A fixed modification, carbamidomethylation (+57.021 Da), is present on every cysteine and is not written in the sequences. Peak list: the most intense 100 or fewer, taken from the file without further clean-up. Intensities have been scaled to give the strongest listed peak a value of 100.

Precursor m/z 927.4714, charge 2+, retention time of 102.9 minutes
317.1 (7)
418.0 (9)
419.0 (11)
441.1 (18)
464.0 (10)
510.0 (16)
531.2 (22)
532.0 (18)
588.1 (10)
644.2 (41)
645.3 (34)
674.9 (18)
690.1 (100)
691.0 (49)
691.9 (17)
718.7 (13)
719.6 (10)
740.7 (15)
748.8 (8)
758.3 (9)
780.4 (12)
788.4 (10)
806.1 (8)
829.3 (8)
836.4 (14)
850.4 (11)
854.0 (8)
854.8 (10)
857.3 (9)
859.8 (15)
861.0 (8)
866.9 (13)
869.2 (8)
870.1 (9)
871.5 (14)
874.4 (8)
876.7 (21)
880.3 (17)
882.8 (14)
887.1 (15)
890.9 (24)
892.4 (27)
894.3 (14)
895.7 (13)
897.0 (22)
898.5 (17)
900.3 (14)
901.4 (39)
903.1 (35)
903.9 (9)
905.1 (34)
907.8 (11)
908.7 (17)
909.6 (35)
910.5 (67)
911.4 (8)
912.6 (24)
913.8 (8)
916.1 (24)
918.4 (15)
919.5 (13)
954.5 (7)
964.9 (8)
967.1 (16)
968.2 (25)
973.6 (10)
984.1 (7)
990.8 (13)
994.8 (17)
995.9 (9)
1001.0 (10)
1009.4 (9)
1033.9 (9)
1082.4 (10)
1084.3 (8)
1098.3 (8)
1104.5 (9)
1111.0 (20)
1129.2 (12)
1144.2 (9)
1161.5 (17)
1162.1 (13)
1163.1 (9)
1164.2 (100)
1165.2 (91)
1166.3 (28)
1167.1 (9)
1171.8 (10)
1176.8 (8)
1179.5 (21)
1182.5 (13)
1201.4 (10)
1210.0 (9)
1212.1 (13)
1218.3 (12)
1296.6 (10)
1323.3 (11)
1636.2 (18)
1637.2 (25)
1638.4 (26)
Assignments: 317.1 y3 +VAK | 464.0 y4 +F | 690.1 y6 +PE | 1082.4 y9 +DNY | 718.7 y12++ +LLQ | 418.0 b3 +(+27.99)-FLE | 531.2 b4 +L | 644.2 b5 +L | 1164.2 b9 | 869.2 b7-H2O | 984.1 b8-NH3 | 918.4 precursor-H2O++ | 691.0 y6 iso1 | 1165.2 b9 iso1
Candidate sequences:
#1 (+27.99)-FLELLQDNYPEFVAK, probability 0.90
Elemental formula: C88H128N18O26
Bonds covered: 7 of 14
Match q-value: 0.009
Observed mass: 1852.928 Da
Stretches of unproven order: F1-E3, D7-Y9, P10-E11, V13-K15

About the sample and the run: The digestion used trypsin. Ion dissociation was performed by CID. Fragments were measured at unit resolution, so match them within 0.5 m/z.